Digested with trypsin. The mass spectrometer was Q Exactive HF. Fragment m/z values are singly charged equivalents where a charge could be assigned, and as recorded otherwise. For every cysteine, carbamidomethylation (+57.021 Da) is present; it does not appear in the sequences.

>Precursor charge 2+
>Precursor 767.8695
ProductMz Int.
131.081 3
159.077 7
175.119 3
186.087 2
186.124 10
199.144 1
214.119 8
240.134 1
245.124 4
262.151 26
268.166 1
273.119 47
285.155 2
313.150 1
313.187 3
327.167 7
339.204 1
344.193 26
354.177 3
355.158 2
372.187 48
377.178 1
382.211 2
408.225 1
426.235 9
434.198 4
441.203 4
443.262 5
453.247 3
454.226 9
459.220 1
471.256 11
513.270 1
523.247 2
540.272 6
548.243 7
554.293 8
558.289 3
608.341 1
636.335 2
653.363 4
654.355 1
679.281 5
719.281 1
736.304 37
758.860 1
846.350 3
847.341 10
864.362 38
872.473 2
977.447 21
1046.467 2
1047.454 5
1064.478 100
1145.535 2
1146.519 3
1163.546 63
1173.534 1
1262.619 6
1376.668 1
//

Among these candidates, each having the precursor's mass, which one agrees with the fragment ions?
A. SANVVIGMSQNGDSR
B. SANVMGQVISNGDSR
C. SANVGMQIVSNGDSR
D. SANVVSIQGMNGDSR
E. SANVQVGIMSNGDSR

The answer is D.

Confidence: firm, 99%
Labelled peaks:
ion	m/z
y1	175.119
y2	262.151
y3	377.178
y4	434.198
y5	548.243
y6	679.281
y7	736.304
y8	864.362
y9	977.447
y10	1064.478
y11	1163.546
y12	1262.619
y13	1376.668
b2	159.077
b3	273.119
b4	372.187
b5	471.256
b6	558.289
y7-NH3	719.281
y8-H2O	846.350
y8-NH3	847.341
y10-H2O	1046.467
y10-NH3	1047.454
y11-H2O	1145.535
y11-NH3	1146.519
b4-H2O	354.177
b4-NH3	355.158
b5-H2O	453.247
b5-NH3	454.226
b6-H2O	540.272
b7-H2O	653.363
a2	131.081
a3	245.124
a4	344.193
a5	443.262
precursor-H2O^2	758.860
int(AN)	186.087
int(NV-CO)	186.124
int(VV)	199.144
int(NV)	214.119
int(ANV)	285.155
int(NVV)	313.187